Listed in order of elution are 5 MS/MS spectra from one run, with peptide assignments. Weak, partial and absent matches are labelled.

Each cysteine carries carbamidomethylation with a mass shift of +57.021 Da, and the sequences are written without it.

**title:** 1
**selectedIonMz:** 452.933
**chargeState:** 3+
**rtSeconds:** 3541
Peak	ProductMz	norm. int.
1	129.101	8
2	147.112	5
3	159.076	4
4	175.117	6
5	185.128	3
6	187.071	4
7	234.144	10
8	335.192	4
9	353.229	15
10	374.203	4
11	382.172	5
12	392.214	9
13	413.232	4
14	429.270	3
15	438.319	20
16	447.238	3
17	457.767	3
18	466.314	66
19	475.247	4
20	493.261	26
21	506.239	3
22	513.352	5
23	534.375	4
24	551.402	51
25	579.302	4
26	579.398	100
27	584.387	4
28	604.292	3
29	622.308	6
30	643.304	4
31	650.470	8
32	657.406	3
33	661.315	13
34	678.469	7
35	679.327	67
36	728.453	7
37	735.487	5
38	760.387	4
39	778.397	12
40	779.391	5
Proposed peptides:
1. R[+14.0157]PVVLVGETGTSK, probability 0.50
Measured neutral mass: 1355.777 Da
Fragment ions: 129.101 [y1-H2O], 147.112 [y1], 159.076 [int TG], 187.071 [int GE], 234.144 [y2], 335.192 [y3], 374.203 [y4-H2O], 392.214 [y4], 438.319 [a4], 466.314 [b4], 475.247 [y5-H2O], 493.261 [y5], 551.402 [a5], 579.398 [b5], 604.292 [y6-H2O], 622.308 [y6], 650.470 [a6], 661.315 [y7-H2O], 678.469 [b6], 679.327 [y7], 735.487 [b7], 760.387 [y8-H2O], 778.397 [y8]

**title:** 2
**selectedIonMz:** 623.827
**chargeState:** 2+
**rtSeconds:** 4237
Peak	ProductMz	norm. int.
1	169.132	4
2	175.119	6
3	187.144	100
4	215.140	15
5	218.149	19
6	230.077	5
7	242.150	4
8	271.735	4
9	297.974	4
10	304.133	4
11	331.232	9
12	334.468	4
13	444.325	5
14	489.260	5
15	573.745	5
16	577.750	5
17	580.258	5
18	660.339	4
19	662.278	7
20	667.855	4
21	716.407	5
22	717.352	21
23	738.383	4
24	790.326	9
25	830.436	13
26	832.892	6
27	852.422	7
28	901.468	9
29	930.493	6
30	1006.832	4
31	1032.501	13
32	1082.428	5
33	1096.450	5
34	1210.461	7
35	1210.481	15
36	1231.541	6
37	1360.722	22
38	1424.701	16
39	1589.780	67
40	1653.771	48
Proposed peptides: no reliable match
Measured neutral mass: 1245.639 Da

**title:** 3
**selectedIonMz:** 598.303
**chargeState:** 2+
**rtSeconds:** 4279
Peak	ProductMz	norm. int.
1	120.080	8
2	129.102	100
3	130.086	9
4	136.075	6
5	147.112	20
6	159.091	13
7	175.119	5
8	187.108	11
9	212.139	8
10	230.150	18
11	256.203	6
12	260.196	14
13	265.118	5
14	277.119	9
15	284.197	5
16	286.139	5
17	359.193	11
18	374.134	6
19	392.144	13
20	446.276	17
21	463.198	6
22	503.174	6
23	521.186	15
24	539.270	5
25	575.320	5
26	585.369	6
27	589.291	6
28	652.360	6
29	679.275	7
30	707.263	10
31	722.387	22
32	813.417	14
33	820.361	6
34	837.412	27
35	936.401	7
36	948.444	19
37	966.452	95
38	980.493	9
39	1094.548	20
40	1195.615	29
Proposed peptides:
1. SK[+14.0157]EDFEWLK, probability 0.85
PTMs: methylation on K2; Calculated monoisotopic mass: 1194.5921 Da; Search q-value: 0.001; Measured neutral mass: 1194.591 Da
Fragment ions: 120.080 [Imm-F], 129.102 [y1-H2O], 130.086 [y1-NH3], 147.112 [y1], 159.091 [Imm-W], 212.139 [b2-H2O], 230.150 [b2], 260.196 [y2], 277.119 [int FE], 359.193 [b3], 374.134 [int EDF-H2O], 392.144 [int EDF], 446.276 [y3], 463.198 [int FEW], 521.186 [int EDFE], 575.320 [y4], 589.291 [prec-H2O 2+], 722.387 [y5], 837.412 [y6], 936.401 [b7], 948.444 [y7-H2O], 966.452 [y7]

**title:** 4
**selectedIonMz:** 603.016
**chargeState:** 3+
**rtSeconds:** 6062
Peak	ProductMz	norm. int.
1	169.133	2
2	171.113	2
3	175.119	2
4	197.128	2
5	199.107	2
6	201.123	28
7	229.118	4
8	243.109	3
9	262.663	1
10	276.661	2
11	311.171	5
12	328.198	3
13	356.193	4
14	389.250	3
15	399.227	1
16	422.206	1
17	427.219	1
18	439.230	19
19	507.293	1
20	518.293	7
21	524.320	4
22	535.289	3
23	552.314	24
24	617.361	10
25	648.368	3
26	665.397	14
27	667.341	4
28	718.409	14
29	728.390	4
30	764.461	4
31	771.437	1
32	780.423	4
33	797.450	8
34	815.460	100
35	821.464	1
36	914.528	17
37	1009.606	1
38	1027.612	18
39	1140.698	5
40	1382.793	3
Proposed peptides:
1. DIPVNQIIVPTVE[+14.0157]TVR, probability 0.65
2. DIPVNQIIVPTVETVR[+14.0157], probability 0.15
Measured neutral mass: 1806.026 Da
Fragment ions (top candidate): 169.133 [int PV-CO], 171.113 [int PT-CO], 175.119 [y1], 197.128 [int PV], 199.107 [int PT], 201.123 [a2], 229.118 [b2], 243.109 [int NQ], 311.171 [int PVN], 356.193 [int NQI], 399.227 [y7-H2O 2+], 439.230 [int PVNQ], 518.293 [y4], 552.314 [int PVNQI], 617.361 [y5], 665.397 [int PVNQII], 667.341 [b6], 718.409 [y6], 780.423 [b7], 797.450 [y7-H2O], 815.460 [y7], 914.528 [y8], 1009.606 [y9-H2O], 1027.612 [y9], 1140.698 [y10], 1382.793 [y12]

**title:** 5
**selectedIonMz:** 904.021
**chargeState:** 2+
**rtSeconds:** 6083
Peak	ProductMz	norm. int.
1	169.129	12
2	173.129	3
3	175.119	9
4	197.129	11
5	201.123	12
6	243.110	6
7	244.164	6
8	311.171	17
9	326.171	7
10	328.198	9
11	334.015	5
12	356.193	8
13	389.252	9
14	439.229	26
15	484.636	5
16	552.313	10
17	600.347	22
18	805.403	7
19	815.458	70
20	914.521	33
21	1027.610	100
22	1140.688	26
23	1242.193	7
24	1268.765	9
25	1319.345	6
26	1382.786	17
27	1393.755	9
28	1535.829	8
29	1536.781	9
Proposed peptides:
1. DIPVNQIIVPTVE[+14.0157]TVR, probability 0.65
Measured neutral mass: 1806.027 Da
Fragment ions: 175.119 [y1], 197.129 [int PV], 201.123 [a2], 243.110 [int NQ], 311.171 [int PVN], 326.171 [b3], 356.193 [int NQI], 439.229 [int PVNQ], 552.313 [int PVNQI], 600.347 [y5-NH3], 815.458 [y7], 914.521 [y8], 1027.610 [y9], 1140.688 [y10], 1268.765 [y11], 1382.786 [y12]

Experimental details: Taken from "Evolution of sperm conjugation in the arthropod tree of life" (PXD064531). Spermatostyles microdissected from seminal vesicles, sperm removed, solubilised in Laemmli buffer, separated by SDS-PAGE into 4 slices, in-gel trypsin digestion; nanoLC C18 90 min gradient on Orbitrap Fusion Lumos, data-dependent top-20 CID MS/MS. Conditions of this sample: organism: Lepyronia quadrangularis; material: spermatostyles (pooled from several males); extract: SDS-PAGE gel slice, in-gel tryptic digest; fraction: gel slice 1. The proteins underwent trypsin digestion. Instrument: Orbitrap Fusion Lumos.